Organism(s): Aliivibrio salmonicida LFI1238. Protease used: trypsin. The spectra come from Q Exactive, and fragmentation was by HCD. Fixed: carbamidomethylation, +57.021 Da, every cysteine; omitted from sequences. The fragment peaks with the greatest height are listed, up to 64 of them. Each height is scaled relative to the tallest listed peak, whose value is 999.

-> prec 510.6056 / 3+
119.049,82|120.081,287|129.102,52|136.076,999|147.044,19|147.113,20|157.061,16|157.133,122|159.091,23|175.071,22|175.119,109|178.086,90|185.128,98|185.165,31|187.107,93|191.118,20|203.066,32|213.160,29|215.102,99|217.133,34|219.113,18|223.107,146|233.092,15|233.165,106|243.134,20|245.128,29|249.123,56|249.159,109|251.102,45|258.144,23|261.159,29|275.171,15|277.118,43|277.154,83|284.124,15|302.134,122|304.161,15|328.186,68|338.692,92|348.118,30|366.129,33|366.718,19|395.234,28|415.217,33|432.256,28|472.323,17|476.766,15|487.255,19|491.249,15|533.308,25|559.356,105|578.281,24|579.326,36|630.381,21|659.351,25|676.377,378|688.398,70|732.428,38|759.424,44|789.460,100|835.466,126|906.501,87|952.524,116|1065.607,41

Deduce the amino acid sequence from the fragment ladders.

The precursor m/z of 510.6056 at charge 3+ translates to a neutral mass of 1528.795 Da.

y ladder (C-terminus first), start = water + proton (19.018):
y1 175.119: +156.101 = R
y2 304.161: +129.042 = E
y3 432.256: +128.095 = K
y4 579.326: +147.070 = F
y5 676.377: +97.051 = P
y6 789.460: +113.083 = L/I
y7 952.524: +163.064 = Y
y8 1065.607: +113.083 = L/I
Last y ion to whole peptide (MH+): 464.20 = a gap of unknown composition

With a proton (1.007) as the starting point, the b ladder from the N-terminus reads:
b2 251.102: +250.095 = a gap that may be S + Y (this step gives no order)
b3 366.129: +115.027 = D
b5 578.281: +212.152 = a gap that may be L/I + V (this step gives no order)

Given the precursor mass, the b ion at 366.129 and the y ion at 1065.607 break bonds that are 99.07 apart: V

So far the sequence reads [250.095]DVLYLPFKER, with masses in place of the unread parts. L stands for leucine or isoleucine, which have the same mass.

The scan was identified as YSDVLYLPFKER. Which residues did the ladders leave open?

Gap 250.095 -> YS (250.095)
Peptide mass: 1528.793 Da (calculated).

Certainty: firm, 99%
Fragment matches: 175.119 [y1], 304.161 [y2], 432.256 [y3], 579.326 [y4], 676.377 [y5], 338.692 [y5^2], 789.460 [y6], 395.234 [y6^2], 952.524 [y7], 476.766 [y7^2], 1065.607 [y8], 533.308 [y8^2], 251.102 [b2], 366.129 [b3], 578.281 [b5], 659.351 [y5-NH3], 233.092 [b2-H2O], 348.118 [b3-H2O], 223.107 [a2], 175.071 [internal SD-CO], 185.165 [internal VL-CO], 187.107 [internal DV-CO], 203.066 [internal SD], 213.160 [internal VL], 215.102 [internal DV], 217.133 [internal PF-CO], 245.128 [internal PF], 249.159 [internal LY-CO], 258.144 [internal KE], 277.154 [internal LY], 284.124 [internal SDV-H2O], 302.134 [internal SDV], 328.186 [internal DVL], 415.217 [internal SDVL], 491.249 [internal DVLY], 120.081 [F immonium], 136.076 [Y immonium]
Likely also present: IAFESALLR, 2+, precursor 510.30. Ions: 185.128 [b2], 472.323 [y4], 559.356 [y5], 688.398 [y6], 835.466 [y7], 906.501 [y8]